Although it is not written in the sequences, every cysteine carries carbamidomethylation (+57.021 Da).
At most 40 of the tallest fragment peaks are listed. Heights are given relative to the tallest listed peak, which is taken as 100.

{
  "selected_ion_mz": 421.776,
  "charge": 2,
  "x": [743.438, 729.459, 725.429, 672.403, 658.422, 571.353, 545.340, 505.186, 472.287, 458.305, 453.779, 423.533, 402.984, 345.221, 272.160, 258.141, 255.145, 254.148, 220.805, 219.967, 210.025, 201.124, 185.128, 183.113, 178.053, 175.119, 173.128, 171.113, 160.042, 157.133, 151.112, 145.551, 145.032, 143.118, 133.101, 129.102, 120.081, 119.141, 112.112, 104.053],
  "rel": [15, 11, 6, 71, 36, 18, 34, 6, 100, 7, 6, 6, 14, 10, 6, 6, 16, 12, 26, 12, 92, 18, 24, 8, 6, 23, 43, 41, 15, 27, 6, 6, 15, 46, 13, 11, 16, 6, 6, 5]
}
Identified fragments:
y1 +R: 175.119
y3 +GL: 345.221
y4 +L: 458.305
y5 +S: 545.340
y6 +L: 658.422
y7 +A: 729.459
b2 +LA: 185.128
a2: 157.133
internal-ALS-H2O: 254.148
internal-ALS: 272.160
Top candidate: LALSLGLR (high)
PTMs: none
Formula: C38H71N11O10
Calculated monoisotopic mass: 841.5385 Da
Explained intensity: 22%
Bond coverage: 6 of 7
Order not shown by the fragments: G6-L7

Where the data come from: Digestion was done with trypsin. Recorded on Orbitrap Fusion. Multiply charged fragments may be listed at their singly charged m/z, since the data were charge-deconvoluted.